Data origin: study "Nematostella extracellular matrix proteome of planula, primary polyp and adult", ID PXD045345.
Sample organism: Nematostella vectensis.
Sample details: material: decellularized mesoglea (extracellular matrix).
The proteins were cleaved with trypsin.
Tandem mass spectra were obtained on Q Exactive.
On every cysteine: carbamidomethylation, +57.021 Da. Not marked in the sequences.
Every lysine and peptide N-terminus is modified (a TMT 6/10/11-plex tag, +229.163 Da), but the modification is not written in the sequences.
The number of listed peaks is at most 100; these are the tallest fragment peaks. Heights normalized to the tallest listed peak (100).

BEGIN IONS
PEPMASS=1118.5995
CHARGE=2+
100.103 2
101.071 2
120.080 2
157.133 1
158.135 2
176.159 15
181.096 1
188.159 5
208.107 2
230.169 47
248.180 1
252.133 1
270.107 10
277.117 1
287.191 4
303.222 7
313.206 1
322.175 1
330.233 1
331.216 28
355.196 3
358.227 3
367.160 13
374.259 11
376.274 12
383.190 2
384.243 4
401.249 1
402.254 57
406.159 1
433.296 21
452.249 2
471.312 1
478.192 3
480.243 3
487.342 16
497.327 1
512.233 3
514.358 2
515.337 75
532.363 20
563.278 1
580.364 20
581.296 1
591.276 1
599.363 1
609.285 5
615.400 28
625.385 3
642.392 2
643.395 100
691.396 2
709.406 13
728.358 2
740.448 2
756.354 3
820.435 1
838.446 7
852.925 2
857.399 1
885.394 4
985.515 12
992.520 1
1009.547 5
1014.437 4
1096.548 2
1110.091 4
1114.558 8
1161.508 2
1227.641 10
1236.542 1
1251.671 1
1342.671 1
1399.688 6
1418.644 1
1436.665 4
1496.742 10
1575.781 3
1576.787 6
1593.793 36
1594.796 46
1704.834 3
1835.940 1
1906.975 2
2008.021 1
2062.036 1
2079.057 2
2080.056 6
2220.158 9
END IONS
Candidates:
- TALQPPGDIEFEEFGK (0.99)
PTMs: only the fixed ones
Calculated monoisotopic mass: 2235.1829 Da
Precursor error: +0.7 ppm
Share of listed intensity explained: 83%
From protein: Uncharacterized protein (NEMVEDRAFT_v1g160673, A7RMS6)
Protein positions: 272-287
Measured neutral mass: 2235.184 Da
Order not fixed by the main ion series: none
Explained peaks:
643.395 → b4
515.337 → b3
402.254 → b2
230.169 → intact tag
1594.796 → y12+i
1593.793 → y12
615.400 → a4
331.216 → b1
433.296 → y2
580.364 → y3
487.342 → a3
709.406 → y4
367.160 → internal-PPGD
985.515 → y6
376.274 → y1
374.259 → a2
1496.742 → y11
1227.641 → y8
270.107 → internal-PGD
1114.558 → y7
838.446 → y5
303.222 → a1
1399.688 → y10
609.285 → internal-PPGDIE
1009.547 → b8
384.243 → b2-H2O
1110.091 → p-NH3²⁺
1704.834 → y13-NH3
480.243 → internal-PPGDI
1575.781 → y12-H2O
625.385 → b4-H2O
512.233 → internal-PGDIE
740.448 → b5
691.396 → y4-H2O
101.071 → Imm-Q
120.080 → Imm-F
383.190 → internal-PGDI
1096.548 → y7-H2O
1342.671 → y9
820.435 → y5-H2O
497.327 → b3-H2O
252.133 → internal-PPG
406.159 → internal-EFE
1251.671 → b10
992.520 → b8-NH3
277.117 → internal-EF